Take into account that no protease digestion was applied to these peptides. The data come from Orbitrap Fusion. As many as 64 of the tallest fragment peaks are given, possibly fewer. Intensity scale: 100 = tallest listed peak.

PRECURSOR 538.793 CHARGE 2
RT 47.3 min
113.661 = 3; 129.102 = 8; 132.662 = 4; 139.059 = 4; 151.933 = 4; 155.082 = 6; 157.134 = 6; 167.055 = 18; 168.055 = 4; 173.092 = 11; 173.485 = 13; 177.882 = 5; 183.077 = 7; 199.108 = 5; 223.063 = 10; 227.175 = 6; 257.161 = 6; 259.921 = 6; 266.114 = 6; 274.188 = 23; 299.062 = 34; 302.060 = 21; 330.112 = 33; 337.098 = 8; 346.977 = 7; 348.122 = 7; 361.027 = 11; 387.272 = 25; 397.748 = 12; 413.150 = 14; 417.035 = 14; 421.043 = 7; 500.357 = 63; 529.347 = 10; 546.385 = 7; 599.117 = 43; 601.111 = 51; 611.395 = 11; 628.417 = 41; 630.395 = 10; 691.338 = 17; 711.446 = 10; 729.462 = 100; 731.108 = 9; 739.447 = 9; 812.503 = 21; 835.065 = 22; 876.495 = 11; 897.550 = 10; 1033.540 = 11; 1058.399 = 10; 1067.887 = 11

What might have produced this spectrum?
EAM[+15.9949]TQIIRV (confidence 99%)

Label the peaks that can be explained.
173.09 a_2 | 183.08 b_2-H2O | 227.18 internal-II | 257.16 y_2-NH3 | 274.19 y_2 | 330.11 b_3-H2O | 348.12 b_3 | 387.27 y_3 | 500.36 y_4 | 611.40 y_5-NH3 | 628.42 y_5 | 711.45 y_6-H2O | 729.46 y_6 | 812.50 y_7-CH4SO | 876.50 y_7

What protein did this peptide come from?
Nuclear transcription factor Y subunit alpha (NFYA, P23511), residues 338 to 346.

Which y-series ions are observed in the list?
y2, y3, y4, y5, y6 and y7.

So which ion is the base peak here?
Peak m/z 729.462 -> y_6: the last 6 residues (TQIIRV), charge 1+.